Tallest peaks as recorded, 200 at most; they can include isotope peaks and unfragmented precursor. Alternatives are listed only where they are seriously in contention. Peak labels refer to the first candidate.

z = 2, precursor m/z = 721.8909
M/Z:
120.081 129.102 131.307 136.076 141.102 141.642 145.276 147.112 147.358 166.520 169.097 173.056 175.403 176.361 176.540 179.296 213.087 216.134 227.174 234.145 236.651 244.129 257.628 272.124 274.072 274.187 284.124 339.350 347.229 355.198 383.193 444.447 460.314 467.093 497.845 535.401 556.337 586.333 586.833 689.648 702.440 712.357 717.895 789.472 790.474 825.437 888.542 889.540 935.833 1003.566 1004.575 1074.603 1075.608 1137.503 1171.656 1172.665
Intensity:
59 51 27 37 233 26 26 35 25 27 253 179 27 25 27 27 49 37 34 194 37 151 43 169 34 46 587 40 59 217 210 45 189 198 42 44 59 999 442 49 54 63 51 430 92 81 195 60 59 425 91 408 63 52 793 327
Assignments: y1-H2O = 129.102, int PA-CO = 141.102, y1 = 147.112, int PA = 169.097, b2 = 173.056, y2-H2O = 216.134, int LL = 227.174, y2 = 234.145, a3 = 244.129, b3 = 272.124, int PAD = 284.124, y3 = 347.229, int VPAD = 383.193, y4 = 460.314, y11^2 = 586.333, y11^2 M+1 = 586.833, y6 = 702.440, y7 = 789.472, y7 M+1 = 790.474, y8 = 888.542, y8 M+1 = 889.540, y9 = 1003.566, y9 M+1 = 1004.575, y10 = 1074.603, y10 M+1 = 1075.608, y11 = 1171.656, y11 M+1 = 1172.665
Suggested sequence: DGVPADVSLELLSK
Chance of being right: 99%
Mods: none; Theoretical neutral mass: 1441.7664 Da; Bonds covered: 11 of 13; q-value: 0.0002; Organism: Candidatus Thiodictyon; Observed mass: 1441.767 Da; Order not fixed by the main ion series: D1-G2, L9-E10

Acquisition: Organism(s): Candidatus Thiodictyon syntrophicum str. Cad16. Recorded for this sample: strain: Cad16T; genome: GCA_002813775.1; material: cells from in situ dialysis bag culture; medium: autotrophic Pfennig's medium II; setting: Lake Cadagno chemocline, in situ. The digesting enzyme was trypsin. Note that the data were acquired on Q Exactive with HCD fragmentation.